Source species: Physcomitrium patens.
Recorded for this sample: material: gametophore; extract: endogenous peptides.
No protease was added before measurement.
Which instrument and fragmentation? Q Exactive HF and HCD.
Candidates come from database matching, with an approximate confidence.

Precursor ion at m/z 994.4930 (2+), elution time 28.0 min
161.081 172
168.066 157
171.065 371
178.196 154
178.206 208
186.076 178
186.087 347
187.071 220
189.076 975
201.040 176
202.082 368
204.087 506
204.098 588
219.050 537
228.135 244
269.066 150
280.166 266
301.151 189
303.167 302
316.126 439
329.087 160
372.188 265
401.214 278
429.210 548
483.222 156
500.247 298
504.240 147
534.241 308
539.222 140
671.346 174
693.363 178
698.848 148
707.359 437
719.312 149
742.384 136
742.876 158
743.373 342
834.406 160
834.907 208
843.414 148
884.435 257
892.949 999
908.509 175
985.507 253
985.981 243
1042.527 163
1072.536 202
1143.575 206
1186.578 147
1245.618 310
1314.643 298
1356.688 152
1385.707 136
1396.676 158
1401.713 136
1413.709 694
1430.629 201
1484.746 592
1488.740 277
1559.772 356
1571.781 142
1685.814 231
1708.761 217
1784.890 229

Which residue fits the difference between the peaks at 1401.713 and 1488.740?
The spacing of 87.027 matches serine (S), whose residue mass is 87.032.

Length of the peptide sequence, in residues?
It has 21 residues.

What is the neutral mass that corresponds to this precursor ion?
1986.971 Da = 2 × (m/z − 1.00728).

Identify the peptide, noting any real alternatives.
SNNIASGVKSNAGNVASNVQG [secure]

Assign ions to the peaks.
m/z 892.949: b19^2
m/z 1413.709: b15
m/z 1484.746: b16
m/z 204.098: y2
m/z 429.210: b4
m/z 316.126: b3
m/z 707.359: b15^2
m/z 202.082: b2
m/z 1559.772: y17
m/z 186.087: y2-H2O
m/z 743.373: b8
m/z 1245.618: y13
m/z 303.167: y3
m/z 500.247: b5
m/z 1314.643: b14
m/z 401.214: a4
m/z 1488.740: y16
m/z 372.188: internal NVAS
m/z 884.435: b19-NH3^2
m/z 228.135: internal NI
m/z 985.981: parent-NH3^2
m/z 1685.814: b18
m/z 1784.890: b19
m/z 187.071: y2-NH3
m/z 834.907: b18-NH3^2
m/z 1143.575: b12
m/z 1072.536: b11
m/z 301.151: internal SNV
m/z 834.406: b18-H2O^2
m/z 742.876: b16^2
m/z 1396.676: b15-NH3
m/z 483.222: b5-NH3
m/z 698.848: b15-NH3^2
m/z 843.414: b18^2
m/z 504.240: y5
m/z 1571.781: b17
m/z 1385.707: a15
m/z 1401.713: y15

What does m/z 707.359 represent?
m/z 707.359 represents b15^2, namely the first 15 residues (SNNIASGVKSNAGNV), charge 2+.

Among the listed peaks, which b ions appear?
b2, b3, b4, b5, b8, b11, b12, b14, b15, b16, b17, b18 and b19.